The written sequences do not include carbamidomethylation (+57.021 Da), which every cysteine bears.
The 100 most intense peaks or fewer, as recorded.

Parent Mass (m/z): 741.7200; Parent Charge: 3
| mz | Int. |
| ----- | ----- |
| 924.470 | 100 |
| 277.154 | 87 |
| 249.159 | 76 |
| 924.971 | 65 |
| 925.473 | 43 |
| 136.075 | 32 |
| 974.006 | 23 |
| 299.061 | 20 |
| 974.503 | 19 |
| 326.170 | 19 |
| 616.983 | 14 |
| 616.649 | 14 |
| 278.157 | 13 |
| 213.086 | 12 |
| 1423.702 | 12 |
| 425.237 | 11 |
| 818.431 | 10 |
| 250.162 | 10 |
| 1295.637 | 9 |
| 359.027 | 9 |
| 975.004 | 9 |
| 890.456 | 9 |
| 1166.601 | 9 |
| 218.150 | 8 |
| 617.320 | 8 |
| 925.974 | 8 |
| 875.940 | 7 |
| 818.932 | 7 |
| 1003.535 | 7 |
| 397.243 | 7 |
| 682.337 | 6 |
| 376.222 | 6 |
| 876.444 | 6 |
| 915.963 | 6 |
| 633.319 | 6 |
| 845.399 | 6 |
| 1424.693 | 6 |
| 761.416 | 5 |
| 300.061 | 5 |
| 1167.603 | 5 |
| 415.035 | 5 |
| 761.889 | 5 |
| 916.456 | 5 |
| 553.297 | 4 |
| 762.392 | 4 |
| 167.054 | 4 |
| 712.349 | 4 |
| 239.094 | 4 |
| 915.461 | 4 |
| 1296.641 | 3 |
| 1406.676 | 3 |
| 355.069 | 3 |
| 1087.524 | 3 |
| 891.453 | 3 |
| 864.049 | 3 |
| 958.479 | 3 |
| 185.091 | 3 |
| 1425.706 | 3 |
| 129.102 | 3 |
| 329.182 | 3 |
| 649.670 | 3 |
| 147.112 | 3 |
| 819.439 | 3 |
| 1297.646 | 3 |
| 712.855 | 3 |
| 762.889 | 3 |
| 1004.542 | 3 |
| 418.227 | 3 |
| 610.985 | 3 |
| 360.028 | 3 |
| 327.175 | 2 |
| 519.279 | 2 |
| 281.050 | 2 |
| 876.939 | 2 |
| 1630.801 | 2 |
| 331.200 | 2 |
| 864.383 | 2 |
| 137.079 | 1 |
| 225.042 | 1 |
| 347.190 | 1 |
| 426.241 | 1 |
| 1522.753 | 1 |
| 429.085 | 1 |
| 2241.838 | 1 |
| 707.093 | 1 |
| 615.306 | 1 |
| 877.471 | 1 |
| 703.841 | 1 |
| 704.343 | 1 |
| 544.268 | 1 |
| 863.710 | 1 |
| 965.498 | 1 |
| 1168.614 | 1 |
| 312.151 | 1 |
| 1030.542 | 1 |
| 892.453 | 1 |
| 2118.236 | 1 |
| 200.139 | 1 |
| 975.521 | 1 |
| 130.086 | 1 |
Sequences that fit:
#1 YLVPDLVQEYIEKHNLYS | strong
Modified residues: none | Elemental formula: C104H155N23O31 | Species: Homo sapiens | Order not fixed by the main ion series: E12-S18
Peaks accounted for:
imm Y	136.08
imm Y isotope	137.08
a2+	249.16
a2+ isotope	250.16
b2+	277.15
b2+ isotope	278.16
b3+	376.22
y15+++	616.65
y15+++ isotope	616.98
y15+++ 2nd isotope	617.32
y16+++	649.67
y11-NH3++	703.84
y11-NH3++ isotope	704.34
y11++	712.35
y11++ isotope	712.86
y12++	761.89
y12++ isotope	762.39
y12++ 2nd isotope	762.89
y13++	818.43
y13++ isotope	818.93
y13++ 2nd isotope	819.44
y14++	875.94
y14++ isotope	876.44
y14++ 2nd isotope	876.94
y7+	890.46
y7+ isotope	891.45
y7+ 2nd isotope	892.45
y15-H2O++	915.46
y15-NH3++	915.96
y15++	924.47
y15++ isotope	924.97
y15++ 2nd isotope	925.47
y15++ 3rd isotope	925.97
y16-NH3++	965.50
y16++	974.01
y16++ isotope	974.50
y16++ 2nd isotope	975.00
y8+	1003.54
y8+ isotope	1004.54
y17++	1030.54
y9+	1166.60
y9+ isotope	1167.60
y9+ 2nd isotope	1168.61
y10+	1295.64
y10+ isotope	1296.64
y10+ 2nd isotope	1297.65
y11-NH3+	1406.68
y11+	1423.70
y11+ isotope	1424.69
y11+ 2nd isotope	1425.71
y12+	1522.75

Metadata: The sample comes from Homo sapiens. The fragmentation method was HCD.